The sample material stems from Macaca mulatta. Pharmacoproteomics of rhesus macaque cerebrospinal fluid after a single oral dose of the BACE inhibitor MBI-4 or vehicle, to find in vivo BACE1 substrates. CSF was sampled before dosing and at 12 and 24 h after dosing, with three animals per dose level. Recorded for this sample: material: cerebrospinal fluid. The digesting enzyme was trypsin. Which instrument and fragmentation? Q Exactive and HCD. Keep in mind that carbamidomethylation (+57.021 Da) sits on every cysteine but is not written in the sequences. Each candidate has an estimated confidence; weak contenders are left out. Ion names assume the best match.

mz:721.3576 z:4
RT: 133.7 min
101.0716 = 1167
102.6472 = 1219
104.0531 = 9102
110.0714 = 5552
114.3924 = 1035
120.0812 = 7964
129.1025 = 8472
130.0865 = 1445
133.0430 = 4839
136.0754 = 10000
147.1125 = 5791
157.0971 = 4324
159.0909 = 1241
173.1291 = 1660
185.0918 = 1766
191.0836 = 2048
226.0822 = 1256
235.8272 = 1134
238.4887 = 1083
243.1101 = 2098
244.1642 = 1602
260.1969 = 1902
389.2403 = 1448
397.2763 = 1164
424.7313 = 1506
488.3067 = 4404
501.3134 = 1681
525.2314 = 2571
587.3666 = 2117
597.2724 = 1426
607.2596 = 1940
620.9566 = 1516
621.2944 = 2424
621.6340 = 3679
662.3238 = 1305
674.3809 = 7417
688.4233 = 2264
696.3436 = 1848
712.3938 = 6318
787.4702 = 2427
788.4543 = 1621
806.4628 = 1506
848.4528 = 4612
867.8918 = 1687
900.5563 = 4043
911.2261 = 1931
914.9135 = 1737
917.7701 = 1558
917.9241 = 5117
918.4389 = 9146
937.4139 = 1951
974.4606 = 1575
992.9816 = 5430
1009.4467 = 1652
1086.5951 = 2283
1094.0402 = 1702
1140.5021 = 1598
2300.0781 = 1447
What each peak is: 101.07: immonium Q | 104.05: immonium M | 110.07: immonium H | 120.08: immonium F | 129.10: y1-H2O | 130.09: y1-NH3 | 133.04: immonium C(cam) | 136.08: immonium Y | 147.11: y1 | 191.08: a2 | 260.20: y2 | 389.24: y3 | 424.73: y7^2+ | 488.31: y4 | 587.37: y5 | 597.27: b5 | 662.32: y16^3+ | 688.42: y6 | 696.34: b6 | 848.45: y7 | 917.92: b15^2+ | 974.46: b16^2+ | 992.98: y16^2+ | 1094.04: y18^2+
Top candidate: MSLQHVTTPYFRDEELSCTVVELK
How sure: firm
Modified residues: only the fixed ones
Calculated mass: 2881.3990 Da
Precursor neutral mass: 2881.401 Da
Cleavage: one end was not made by the enzyme